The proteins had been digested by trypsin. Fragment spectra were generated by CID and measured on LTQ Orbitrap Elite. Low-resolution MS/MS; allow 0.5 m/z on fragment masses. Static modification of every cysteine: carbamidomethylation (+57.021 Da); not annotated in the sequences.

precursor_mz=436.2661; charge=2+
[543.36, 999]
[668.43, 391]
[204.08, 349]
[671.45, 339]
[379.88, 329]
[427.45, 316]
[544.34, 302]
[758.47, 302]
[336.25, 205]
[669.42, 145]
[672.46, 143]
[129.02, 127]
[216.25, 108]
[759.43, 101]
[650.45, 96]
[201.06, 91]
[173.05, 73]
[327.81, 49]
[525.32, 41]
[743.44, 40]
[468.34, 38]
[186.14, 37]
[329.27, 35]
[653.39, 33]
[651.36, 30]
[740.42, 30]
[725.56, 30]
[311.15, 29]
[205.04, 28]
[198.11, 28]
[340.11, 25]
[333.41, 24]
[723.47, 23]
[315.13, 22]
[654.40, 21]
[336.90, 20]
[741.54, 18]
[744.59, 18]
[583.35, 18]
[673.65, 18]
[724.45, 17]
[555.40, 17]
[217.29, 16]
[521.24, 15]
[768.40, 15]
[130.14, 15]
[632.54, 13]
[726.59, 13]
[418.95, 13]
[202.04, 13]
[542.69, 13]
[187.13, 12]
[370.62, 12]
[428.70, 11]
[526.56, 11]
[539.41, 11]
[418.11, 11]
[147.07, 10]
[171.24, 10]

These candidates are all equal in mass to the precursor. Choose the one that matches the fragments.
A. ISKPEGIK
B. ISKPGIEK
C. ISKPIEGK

Option C, ISKPIEGK.

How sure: 0.99
Fragment assignments: y1-H2O 129.02, a2 173.05, y2-H2O 186.14, b2 201.06, y2 204.08, b3-H2O 311.15, y3-H2O 315.13, b3 329.27, y6 2+ 336.25, y7 2+ 379.88, precursor-H2O 2+ 427.45, y5-H2O 525.32, y5 543.36, y5 M+1 544.34, b6-H2O 650.45, y6-H2O 653.39, b6 668.43, b6 M+1 669.42, y6 671.45, y6 M+1 672.46, b7 725.56, b7 M+1 726.59, y7-H2O 740.42, y7 758.47, y7 M+1 759.43